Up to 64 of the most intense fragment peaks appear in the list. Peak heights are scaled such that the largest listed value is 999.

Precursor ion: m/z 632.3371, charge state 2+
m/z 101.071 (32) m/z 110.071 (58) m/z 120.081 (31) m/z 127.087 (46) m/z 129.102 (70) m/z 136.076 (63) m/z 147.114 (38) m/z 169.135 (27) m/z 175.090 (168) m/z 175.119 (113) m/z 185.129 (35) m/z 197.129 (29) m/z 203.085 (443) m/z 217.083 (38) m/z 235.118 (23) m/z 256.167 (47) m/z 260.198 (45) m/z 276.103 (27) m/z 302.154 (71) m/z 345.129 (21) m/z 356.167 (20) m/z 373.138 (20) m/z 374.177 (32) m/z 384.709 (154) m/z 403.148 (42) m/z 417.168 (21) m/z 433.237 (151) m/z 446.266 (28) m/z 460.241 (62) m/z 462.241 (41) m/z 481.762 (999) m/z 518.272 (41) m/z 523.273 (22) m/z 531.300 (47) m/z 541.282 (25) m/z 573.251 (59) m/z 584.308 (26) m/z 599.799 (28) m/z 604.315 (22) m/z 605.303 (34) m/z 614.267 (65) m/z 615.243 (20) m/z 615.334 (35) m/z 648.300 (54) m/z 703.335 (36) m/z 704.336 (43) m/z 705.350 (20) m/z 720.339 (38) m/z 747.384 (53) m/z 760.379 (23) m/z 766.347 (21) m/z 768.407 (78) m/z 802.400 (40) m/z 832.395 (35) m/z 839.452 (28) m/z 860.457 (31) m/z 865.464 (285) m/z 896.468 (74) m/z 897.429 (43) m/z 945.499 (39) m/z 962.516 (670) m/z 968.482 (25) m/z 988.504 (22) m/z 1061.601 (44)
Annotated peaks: y1 +R (175.119); y5 (518.272); y7 +HI (768.407); y7(2+) (384.709); y8 +P (865.464); y8(2+) (433.237); y9 +P (962.516); y9(2+) (481.762); y10 +V (1061.601); y10(2+) (531.300); b2 +AM (203.085); b3 +V (302.154); b8 (860.457); b10 +AG (988.504); y9-NH3 (945.499); a2 (175.090); int. VP-CO (169.135); int. VP (197.129); int. PH (235.118); imm(H) (110.071)
Putative IDs: {"AMVPPHINAGTR": "99%"}
Chemical formula: C54H90N18O15S | Calculated monoisotopic mass: 1262.6554 Da | Mass error: +3.4 ppm | Share of listed intensity explained: 68% | Cleavages seen: 8 of 11 | Precursor neutral mass: 1262.660 Da | Order taken from the database: A1-M2, H6-I7, A9-G10

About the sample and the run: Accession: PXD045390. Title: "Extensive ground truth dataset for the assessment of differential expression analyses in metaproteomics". Digest: trypsin. The instrument in this experiment was Orbitrap Exploris 480; ions were fragmented by HCD.